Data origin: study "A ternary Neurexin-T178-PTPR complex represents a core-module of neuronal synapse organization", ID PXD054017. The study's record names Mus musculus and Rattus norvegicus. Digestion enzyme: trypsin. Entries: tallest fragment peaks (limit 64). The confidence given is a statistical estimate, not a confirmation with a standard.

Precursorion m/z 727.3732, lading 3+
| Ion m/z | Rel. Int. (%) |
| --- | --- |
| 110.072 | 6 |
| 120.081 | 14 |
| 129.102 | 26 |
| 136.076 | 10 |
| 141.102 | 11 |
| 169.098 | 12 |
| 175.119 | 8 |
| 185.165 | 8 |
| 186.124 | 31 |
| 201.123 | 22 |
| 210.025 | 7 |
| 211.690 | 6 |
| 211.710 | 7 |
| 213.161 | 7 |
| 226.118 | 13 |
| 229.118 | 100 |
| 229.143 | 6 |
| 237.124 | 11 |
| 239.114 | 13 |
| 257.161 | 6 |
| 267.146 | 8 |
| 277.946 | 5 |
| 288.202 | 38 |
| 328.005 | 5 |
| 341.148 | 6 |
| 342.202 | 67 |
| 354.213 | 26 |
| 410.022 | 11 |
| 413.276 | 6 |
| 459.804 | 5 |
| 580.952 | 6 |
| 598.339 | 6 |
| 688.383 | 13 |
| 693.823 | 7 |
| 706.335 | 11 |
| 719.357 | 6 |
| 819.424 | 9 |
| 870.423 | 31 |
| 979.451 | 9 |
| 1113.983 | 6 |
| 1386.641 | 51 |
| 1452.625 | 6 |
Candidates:
  VELVPAGKPFYC(cam)LSSEDLR [99%]
Formula: C98H154N24O30S
Share of listed intensity explained: 75%
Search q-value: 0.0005
Stretches of unproven order: V1-E2, P5-K8, P9-Y11, S14-D17
Peak identities: b2 at 229.118, b3 at 342.202, y11 at 1386.641, y2 at 288.202, y15++ at 870.423, int. GK at 186.124, int. PAGK at 354.213, a2 at 201.123, immonium F at 120.081, int. PAG at 226.118, int. PA at 169.098, y6 at 706.335, int. PA-CO at 141.102, immonium Y at 136.076, y8 at 979.451, y7 at 819.424, int. LV-CO at 185.165, y1 at 175.119, int. LV at 213.161, y11++ at 693.823, int. AGK at 257.161, int. PAGKPF at 598.339